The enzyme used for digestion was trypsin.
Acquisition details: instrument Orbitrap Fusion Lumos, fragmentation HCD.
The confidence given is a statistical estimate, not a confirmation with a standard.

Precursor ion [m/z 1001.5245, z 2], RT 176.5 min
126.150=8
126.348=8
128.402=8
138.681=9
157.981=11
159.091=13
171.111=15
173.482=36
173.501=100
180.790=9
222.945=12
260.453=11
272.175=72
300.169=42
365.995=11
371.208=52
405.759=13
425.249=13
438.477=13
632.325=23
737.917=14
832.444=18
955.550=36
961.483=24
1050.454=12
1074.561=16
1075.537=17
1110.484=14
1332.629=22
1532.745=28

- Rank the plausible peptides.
  WIAVSLEELESIDQEIK
How sure: firm

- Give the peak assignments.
  y5 632.325 | y7 +SI 832.444 | y8 +E 961.483 | y9 +L 1074.561 | y11 +EE 1332.629 | y13 +SL 1532.745 | b2 +WI 300.169 | b3 +A 371.208 | a2 272.175 | int(AV) 171.111 | imm(W) 159.091

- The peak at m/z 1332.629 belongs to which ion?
  The annotation at m/z 1332.629 is y11, which stands for the last 11 residues (EELESIDQEIK), charge 1+.

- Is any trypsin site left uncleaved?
  None present.

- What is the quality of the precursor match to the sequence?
  Calc. m/z 1001.5226, error +1.9 ppm.